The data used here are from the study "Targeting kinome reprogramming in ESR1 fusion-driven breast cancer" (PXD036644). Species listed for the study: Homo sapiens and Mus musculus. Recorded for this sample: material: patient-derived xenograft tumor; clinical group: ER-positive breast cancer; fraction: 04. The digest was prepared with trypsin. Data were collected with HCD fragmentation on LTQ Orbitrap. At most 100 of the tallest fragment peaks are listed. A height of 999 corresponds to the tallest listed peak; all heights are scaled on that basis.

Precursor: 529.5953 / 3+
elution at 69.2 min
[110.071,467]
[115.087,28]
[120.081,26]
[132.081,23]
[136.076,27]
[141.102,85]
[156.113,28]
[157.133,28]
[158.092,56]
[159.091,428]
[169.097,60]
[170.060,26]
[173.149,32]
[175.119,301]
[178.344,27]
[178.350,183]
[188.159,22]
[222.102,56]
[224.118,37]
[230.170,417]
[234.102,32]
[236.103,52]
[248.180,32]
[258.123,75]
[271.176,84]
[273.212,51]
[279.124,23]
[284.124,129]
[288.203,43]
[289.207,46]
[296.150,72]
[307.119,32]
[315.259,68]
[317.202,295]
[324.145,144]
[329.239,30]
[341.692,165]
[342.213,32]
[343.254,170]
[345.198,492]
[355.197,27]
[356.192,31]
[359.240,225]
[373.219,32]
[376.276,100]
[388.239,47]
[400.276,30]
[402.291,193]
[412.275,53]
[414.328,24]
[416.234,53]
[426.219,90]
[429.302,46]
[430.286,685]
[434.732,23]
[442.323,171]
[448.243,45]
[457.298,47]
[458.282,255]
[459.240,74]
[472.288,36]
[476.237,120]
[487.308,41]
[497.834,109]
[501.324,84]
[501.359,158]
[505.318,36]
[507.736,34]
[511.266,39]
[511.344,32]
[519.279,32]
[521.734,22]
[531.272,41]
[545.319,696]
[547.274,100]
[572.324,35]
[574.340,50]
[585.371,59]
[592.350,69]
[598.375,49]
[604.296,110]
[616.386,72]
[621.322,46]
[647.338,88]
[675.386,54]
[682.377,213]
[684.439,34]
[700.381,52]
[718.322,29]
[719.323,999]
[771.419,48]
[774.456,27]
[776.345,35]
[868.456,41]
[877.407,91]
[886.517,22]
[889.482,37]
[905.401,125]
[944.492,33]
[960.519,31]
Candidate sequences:
#1 (+229.16)-DMAGDWHWALR, probability 99%
Elemental formula: C69[13C]4H104N19[15N]O18S | Calculated mass: 1585.7663 Da | Error: -1.4 ppm | Intensity explained: 56% | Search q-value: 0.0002 | Protein: Protein spinster homolog 1 (SPNS1, Q9H2V7) | Position in protein: 211-221 | Precursor neutral mass: 1585.764 Da
Peak annotations: 175.119 y1, 288.203 y2, 359.240 y3, 545.319 y4, 682.377 y5, 341.692 y5²⁺, 868.456 y6, 434.732 y6²⁺, 345.198 b1, 476.237 b2, 547.274 b3, 604.296 b4, 719.323 b5, 905.401 b6, 521.734 b7²⁺, 158.092 y1-NH3, 271.176 y2-NH3, 342.213 y3-NH3, 426.219 y6-NH3²⁺, 317.202 a1, 448.243 a2, 519.279 a3, 877.407 a6, 258.123 internal WA, 296.150 internal WH-CO, 324.145 internal WH, 110.071 imm. H, 159.091 imm. W, 230.170 intact tag